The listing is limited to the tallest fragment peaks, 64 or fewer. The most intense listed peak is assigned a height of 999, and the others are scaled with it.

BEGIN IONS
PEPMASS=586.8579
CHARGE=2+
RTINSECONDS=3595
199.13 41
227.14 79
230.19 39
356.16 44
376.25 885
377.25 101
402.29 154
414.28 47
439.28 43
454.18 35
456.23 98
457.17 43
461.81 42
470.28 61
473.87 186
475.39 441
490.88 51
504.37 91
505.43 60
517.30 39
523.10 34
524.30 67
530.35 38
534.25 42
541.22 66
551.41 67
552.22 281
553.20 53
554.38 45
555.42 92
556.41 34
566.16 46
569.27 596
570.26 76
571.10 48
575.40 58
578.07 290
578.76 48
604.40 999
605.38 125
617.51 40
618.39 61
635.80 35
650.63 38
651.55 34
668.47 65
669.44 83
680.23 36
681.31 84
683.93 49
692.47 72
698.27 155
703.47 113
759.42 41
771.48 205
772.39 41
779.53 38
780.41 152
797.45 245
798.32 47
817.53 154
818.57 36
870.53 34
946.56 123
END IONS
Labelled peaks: y1 +K[TMT6plex] at 376.25, y2 +V at 475.39, y3 +E at 604.40, y4 +V at 703.47, y5 +N at 817.53, y6 +E at 946.56, y6(2+) at 473.87, y7(2+) +L at 530.35, b2 +IL at 227.14, b3 +E at 356.16, b4 +N at 470.28, b5 +V at 569.27, b6 +E at 698.27, b7 +V at 797.45, b5-H2O at 551.41, b5-NH3 at 552.22, b6-NH3 at 681.31, b7-H2O at 779.53, b7-NH3 at 780.41, a2 at 199.13, p-H2O(2+) at 578.07, y1 isotope at 377.25, b5-NH3 isotope at 553.20, b5 isotope at 570.26, y3 isotope at 605.38, b7 isotope at 798.32, y5 isotope at 818.57
Candidates, best first:
1. ILENVEVK[TMT6plex] (confident, 99%)
Modifications: a TMT 6/10/11-plex tag on K8 | Formula: C50[13C]4H94N11[15N]O16 | Calculated mass: 1171.7015 Da | Precursor mass error: -0.2 ppm | Matched intensity: 72% | Backbone bonds with an ion: 7 of 7 | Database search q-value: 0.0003 | Protein: Peptidyl-prolyl cis-trans isomerase D (PPID, Q08752) | Position in protein: 161-168 | Species: Homo sapiens | Measured neutral mass: 1171.701 Da | Order not shown by the fragments: none

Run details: Species of origin: Homo sapiens. Recorded for this sample: strain: SH-SY5Y; material: cell lysate; extract: streptavidin enrichment of probe-labelled proteins. The proteins had been digested by trypsin. Data were collected with CID fragmentation on Orbitrap Fusion Lumos. The fragment scans are low resolution (about ±0.5 m/z).